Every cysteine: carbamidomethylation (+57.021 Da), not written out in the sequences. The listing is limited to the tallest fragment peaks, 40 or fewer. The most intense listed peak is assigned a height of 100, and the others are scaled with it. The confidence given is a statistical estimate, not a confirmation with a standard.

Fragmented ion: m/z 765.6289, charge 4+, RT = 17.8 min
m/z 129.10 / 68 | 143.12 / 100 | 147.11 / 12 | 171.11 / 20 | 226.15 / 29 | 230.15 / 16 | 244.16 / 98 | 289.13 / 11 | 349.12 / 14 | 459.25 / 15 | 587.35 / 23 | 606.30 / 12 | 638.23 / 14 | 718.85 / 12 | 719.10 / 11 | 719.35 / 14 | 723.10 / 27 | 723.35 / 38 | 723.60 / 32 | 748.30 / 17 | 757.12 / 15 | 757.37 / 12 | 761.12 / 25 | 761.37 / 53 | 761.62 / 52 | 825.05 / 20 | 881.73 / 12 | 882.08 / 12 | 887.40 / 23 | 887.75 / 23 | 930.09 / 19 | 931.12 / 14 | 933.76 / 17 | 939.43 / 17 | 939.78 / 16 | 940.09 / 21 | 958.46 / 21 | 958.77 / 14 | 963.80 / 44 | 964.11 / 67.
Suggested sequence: GITKENEREGEKREEEKEGEDKSQPK (confidence 60%)
Observed mass: 3058.486 Da
Fragment matches: y1-H2O = 129.10, a2 = 143.12, y1 = 147.11, b2 = 171.11, y2-H2O = 226.15, y2 = 244.16, y4 = 459.25, y5 = 587.35, y15+++ = 606.30, y24++++ = 723.10, y24++++ M+1 = 723.35, y24++++ M+2 = 723.60, parent-H2O++++ = 761.12, parent-NH3++++ = 761.37, parent-NH3++++ M+1 = 761.62, b21+++ = 825.05, y24+++ = 963.80

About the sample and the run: Taxon: Homo sapiens. Proteolysis: trypsin. Fragmented by HCD.